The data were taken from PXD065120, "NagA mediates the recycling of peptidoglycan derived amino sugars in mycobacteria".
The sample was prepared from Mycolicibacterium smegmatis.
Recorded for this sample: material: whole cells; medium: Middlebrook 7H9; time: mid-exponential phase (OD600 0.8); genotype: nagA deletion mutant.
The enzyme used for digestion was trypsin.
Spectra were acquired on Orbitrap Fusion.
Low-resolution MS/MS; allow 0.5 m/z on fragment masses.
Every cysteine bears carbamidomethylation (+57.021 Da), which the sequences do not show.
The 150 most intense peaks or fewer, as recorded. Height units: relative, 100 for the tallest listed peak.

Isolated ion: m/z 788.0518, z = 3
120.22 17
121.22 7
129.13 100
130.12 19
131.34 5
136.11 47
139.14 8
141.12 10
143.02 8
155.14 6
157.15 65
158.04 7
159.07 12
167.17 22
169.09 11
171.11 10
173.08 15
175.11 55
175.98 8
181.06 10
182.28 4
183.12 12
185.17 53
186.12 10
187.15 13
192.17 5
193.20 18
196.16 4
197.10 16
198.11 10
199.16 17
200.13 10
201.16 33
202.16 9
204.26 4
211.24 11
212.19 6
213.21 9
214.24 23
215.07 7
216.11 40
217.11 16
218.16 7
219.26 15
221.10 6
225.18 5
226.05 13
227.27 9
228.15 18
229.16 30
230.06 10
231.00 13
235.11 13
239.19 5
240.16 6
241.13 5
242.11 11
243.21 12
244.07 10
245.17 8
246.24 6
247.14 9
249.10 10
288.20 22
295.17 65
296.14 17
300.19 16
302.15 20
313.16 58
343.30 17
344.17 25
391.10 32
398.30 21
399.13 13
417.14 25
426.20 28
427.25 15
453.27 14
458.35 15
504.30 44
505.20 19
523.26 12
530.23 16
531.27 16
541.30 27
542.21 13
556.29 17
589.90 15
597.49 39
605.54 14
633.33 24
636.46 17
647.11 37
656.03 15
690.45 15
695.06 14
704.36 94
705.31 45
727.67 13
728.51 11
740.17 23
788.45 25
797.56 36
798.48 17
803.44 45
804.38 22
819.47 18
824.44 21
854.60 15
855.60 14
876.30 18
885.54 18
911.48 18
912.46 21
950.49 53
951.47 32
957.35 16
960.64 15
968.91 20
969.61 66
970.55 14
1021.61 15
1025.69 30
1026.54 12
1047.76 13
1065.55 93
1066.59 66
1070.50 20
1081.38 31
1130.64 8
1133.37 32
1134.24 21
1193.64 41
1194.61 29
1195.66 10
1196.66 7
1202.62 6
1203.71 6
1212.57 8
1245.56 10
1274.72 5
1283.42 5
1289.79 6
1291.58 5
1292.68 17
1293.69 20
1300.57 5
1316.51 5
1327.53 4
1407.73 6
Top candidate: PSQIDLDDADVKDFVAEISER
Conf.: very high
Elemental formula: C101H160N26O39
Intensity explained: 44%
Bond coverage: 18 of 20
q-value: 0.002
Protein: Fatty acid synthase (MSMEI_4637, I7GCU8)
Residues: 1505-1525
Species: Mycolicibacterium smegmatis
Order not shown by the fragments: L6-D7, S19-E20
Peak assignments: 120.22 is Imm-F, 157.15 is a2 or y1-H2O, 175.11 is y1, 185.17 is b2, 196.16 is y3²⁺, 295.17 is b3-H2O, 313.16 is b3, 391.10 is y3, 426.20 is b4, 504.30 is y4, 505.20 is y4+i, 523.26 is b5-H2O, 541.30 is b5, 542.21 is b5+i, 597.49 is y10²⁺, 633.33 is y5, 647.11 is y11²⁺, 704.36 is y6, 705.31 is y6+i, 740.17 is y13²⁺, 797.56 is y14²⁺, 803.44 is y7, 804.38 is y7+i, 911.48 is y16²⁺, 950.49 is y8, 951.47 is y8+i, 968.91 is y17²⁺, 1025.69 is y18²⁺, 1065.55 is y9, 1066.59 is y9+i, 1070.50 is b10, 1133.37 is y20²⁺, 1193.64 is y10, 1194.61 is y10+i, 1274.72 is y11-H2O, 1292.68 is y11, 1407.73 is y12